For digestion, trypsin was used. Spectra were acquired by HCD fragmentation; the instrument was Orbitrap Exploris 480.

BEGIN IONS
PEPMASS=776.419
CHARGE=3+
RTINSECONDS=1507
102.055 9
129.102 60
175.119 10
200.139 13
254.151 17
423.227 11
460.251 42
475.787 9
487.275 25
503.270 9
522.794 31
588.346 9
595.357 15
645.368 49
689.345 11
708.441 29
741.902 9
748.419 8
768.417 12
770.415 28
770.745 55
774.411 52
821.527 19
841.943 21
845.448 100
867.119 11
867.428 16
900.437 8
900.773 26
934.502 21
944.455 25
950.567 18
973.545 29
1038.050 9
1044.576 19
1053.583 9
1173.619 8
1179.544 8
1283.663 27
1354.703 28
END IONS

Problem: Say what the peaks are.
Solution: 845.45 y8, 770.75 p-NH3+++, 774.41 y7, 645.37 y6, 460.25 y4, 522.79 y10++, 973.55 y9, 708.44 b6, 770.42 p-H2O+++, 1354.70 b12, 1283.66 b11, 487.28 y9++, 841.94 b15++, 934.50 b17++, 1044.58 y10, 821.53 b7, 950.57 b8, 595.36 b5, 200.14 int(AK), 768.42 b14-H2O++, 423.23 y8++, 689.35 y13++, 175.12 y1, 102.06 imm(E), 588.35 y5, 741.90 b13++, 1053.58 b9, 475.79 b8++, 1173.62 y11

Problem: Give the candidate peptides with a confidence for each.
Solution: PRDIIILECTEAKAEGKPTSR (0.99)

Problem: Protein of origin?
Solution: Large ribosomal subunit protein bL33 (rpmG, B2ULP6), residues 2 to 22.

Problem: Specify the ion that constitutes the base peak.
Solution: m/z: 845.448 | Ion: y8 | Description: the last 8 residues (AEGKPTSR), charge 1+

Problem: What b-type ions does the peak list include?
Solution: b5, b6, b7, b8, b9, b11, b12, b13, b15 and b17.

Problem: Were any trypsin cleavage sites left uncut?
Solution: Missed cleavages: 2; C-terminal to R2 and K13.